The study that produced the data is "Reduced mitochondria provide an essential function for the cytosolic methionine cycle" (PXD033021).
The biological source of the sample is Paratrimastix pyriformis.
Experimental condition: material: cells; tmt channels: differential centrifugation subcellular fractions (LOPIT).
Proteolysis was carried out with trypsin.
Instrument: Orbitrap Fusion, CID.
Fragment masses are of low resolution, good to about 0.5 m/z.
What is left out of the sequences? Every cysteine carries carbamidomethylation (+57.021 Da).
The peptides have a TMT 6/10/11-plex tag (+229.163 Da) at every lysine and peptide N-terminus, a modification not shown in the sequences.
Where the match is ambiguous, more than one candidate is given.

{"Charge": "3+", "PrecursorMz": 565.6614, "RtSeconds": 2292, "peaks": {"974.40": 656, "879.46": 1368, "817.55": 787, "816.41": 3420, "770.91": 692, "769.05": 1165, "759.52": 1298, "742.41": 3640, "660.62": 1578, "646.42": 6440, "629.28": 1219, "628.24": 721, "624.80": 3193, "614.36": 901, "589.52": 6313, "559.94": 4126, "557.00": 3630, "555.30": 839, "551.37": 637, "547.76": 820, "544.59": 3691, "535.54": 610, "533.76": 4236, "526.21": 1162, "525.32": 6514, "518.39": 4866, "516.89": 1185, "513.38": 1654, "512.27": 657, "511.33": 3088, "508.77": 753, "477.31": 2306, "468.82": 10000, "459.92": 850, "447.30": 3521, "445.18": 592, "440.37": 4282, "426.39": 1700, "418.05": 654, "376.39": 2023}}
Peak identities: 376.39 -> y1; 447.30 -> y2; 518.39 -> y3; 646.42 -> y4; 759.52 -> y5; 816.41 -> y6; 477.31 -> y7(2+); 614.36 -> b3; 742.41 -> b4; 879.46 -> b5; 440.37 -> b5(2+); 468.82 -> b6(2+); 525.32 -> b7(2+); 589.52 -> b8(2+); 624.80 -> b9(2+); 660.62 -> b10(2+); 459.92 -> b6-H2O(2+); 559.94 -> prec-H2O(3+); 817.55 -> y6 iso1
Best match: QQQQHGIQAAK
Match confidence: confident, 99%
Molecular formula: C67[13C]8H125N21[15N]2O21
Error: -0.3 ppm
Share of listed intensity explained: 69%
Bond coverage: 8 of 10
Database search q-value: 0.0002
Protein: CUB domain-containing protein (PAPYR_7798, A0ABQ8UGP8)
Protein's organism: Paratrimastix pyriformis
Neutral mass: 1693.962 Da
Residues whose order the peaks leave open: Q1-Q3